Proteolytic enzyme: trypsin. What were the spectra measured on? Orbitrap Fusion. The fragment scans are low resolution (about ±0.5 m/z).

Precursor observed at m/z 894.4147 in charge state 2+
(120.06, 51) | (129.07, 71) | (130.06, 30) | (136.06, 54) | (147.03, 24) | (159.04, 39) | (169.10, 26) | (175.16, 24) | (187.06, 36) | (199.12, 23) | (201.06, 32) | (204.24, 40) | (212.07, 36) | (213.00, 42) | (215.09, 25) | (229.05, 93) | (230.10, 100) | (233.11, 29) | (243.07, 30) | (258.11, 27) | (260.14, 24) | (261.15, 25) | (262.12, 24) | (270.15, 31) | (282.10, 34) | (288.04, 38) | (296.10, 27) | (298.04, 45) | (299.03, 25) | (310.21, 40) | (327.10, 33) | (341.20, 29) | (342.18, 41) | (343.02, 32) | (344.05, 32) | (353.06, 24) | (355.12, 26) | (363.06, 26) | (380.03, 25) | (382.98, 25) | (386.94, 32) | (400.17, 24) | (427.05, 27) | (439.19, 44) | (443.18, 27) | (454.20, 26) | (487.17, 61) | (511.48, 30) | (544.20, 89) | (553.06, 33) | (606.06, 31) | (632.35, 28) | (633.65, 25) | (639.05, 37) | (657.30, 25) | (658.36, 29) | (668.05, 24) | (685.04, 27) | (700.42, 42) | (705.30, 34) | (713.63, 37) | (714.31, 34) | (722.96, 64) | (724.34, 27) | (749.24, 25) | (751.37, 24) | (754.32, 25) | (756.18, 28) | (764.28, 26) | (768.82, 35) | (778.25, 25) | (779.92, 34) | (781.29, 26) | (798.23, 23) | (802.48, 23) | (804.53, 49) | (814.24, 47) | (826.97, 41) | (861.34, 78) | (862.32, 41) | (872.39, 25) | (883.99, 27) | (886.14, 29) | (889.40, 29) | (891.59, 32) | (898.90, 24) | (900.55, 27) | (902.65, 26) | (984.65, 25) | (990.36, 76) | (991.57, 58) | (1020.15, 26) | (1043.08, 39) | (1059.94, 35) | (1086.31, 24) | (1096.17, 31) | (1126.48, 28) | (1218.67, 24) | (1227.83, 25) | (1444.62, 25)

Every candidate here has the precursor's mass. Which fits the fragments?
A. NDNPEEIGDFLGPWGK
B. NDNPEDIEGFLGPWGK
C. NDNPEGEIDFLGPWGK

Answer: B, NDNPEDIEGFLGPWGK.

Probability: 99%
Interpreted peaks:
120.06	F immonium
129.07	y1-18
147.03	y1
159.04	W immonium
204.24	y2
212.07	b2-18
213.00	b2-17
230.10	b2
327.10	b3-17
487.17	y4
544.20	y5
553.06	b5-17
657.30	y6
668.05	b6-17
685.04	b6
722.96	y13^2
779.92	y14^2
781.29	b7-17
798.23	b7
804.53	y7
861.34	y8
862.32	y8 iso1
990.36	y9
1218.67	y11
1444.62	y13